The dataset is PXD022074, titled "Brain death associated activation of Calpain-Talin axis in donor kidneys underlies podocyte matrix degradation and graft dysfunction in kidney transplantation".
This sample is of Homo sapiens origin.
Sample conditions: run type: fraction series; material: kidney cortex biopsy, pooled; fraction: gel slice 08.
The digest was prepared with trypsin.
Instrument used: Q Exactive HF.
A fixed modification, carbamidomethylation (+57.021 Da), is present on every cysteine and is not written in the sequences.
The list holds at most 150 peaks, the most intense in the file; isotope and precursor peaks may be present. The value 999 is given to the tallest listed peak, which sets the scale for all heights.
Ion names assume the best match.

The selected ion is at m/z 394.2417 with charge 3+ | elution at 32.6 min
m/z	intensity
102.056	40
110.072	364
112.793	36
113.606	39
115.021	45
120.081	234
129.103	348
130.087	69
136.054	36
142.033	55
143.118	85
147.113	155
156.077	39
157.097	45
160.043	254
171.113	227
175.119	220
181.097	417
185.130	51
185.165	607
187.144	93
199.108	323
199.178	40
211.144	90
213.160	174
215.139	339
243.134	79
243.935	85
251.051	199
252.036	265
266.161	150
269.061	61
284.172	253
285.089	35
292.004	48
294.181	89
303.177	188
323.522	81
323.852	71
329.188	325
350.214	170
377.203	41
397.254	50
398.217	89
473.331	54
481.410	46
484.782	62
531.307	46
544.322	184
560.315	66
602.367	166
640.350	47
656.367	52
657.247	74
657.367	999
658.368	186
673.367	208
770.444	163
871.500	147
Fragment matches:
ion	m/z
y_1 +R	175.119
y_2 +Q	303.177
y_4 +KE	560.315
y_5 +P	657.367
y_5++	329.188
y_6 +I	770.444
y_7 +T	871.500
y_8++ +P	484.782
y_8+++	323.522
b_2 +VL	213.160
a_2	185.165
immonium E	102.056
y_5 iso1	658.368
Suggested sequence: VLPTIPKEQR
Reliability: 99%
Calculated monoisotopic mass: 1179.6976 Da; Error: +4.8 ppm; Explained intensity: 35%; Bonds covered: 7 of 9; Species: Homo sapiens; Order not fixed by the main ion series: V1-L2, K7-E8